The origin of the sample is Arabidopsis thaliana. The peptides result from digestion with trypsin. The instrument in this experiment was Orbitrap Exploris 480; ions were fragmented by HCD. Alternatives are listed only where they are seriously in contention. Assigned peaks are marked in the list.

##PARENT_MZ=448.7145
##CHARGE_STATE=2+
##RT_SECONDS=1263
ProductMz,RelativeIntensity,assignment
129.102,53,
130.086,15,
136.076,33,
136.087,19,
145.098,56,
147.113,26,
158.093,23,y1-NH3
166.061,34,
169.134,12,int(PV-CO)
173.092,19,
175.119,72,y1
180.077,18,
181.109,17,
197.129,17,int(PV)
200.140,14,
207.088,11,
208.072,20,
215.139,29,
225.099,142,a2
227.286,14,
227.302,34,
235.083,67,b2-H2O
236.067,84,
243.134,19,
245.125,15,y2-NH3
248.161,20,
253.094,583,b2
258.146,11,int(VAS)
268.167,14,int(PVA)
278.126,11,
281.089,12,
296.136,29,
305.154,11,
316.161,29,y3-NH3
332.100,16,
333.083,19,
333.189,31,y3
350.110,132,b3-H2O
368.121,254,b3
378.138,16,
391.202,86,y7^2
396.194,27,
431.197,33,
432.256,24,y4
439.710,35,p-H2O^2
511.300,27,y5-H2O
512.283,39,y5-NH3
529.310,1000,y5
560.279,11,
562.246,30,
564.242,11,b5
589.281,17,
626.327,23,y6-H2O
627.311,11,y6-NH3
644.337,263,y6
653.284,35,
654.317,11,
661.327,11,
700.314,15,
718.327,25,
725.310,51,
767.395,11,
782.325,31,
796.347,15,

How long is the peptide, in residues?
Number of residues: 8.

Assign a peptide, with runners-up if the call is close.
DHDPVASR (99%)

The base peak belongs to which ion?
Peak at m/z 529.310, assigned y5: the last 5 residues (PVASR), charge 1+.

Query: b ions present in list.
b2, b3 and b5.